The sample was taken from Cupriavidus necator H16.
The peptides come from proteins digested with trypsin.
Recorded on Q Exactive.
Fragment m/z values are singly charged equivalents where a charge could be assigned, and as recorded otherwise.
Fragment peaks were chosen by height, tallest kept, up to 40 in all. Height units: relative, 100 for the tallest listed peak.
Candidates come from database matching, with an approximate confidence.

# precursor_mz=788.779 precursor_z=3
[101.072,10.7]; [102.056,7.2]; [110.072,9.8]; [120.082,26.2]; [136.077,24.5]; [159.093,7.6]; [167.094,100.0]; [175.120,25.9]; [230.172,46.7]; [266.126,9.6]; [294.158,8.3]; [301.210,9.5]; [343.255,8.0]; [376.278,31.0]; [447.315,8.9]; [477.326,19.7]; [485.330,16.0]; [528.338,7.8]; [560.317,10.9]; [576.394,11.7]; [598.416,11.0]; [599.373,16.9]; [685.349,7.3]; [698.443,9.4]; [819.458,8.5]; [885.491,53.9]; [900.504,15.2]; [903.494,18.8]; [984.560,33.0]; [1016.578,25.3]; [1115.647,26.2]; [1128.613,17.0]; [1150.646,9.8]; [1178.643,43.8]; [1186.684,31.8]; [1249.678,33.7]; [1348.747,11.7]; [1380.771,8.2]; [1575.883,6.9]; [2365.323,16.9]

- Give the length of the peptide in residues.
  Peptide length = 21 residues.

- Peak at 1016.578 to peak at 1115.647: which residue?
  Gap of 99.069 observed, consistent with residue mass 99.068 for valine (V).

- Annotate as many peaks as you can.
  E immonium 102.056, H immonium 110.072, y(1) 175.120, whole tag 230.172, int. H[Carbamidomethyl]A 266.126, int. VH[Carbamidomethyl] 294.158, b(1) 301.210, b(3) 485.330, y(6) 560.317, b(4) 598.416, b(7) 885.491, y(9) 903.494, b(8) 984.560, y(10) 1016.578, y(11) 1115.647, a(9) 1150.646, b(9) 1178.643, y(12) 1186.684, b(10) 1249.678, b(11) 1348.747, y(13) 1380.771

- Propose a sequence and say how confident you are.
  [TMT6plex]-AALIGDDVH[Carbamidomethyl]AVLTLEGSVAAR, 0.90

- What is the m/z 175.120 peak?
  That's y(1) at m/z 175.120, in other words the last residue (R), charge 1+.

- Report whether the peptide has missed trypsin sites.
  No.

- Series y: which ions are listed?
  y1, y6, y9, y10, y11, y12 and y13.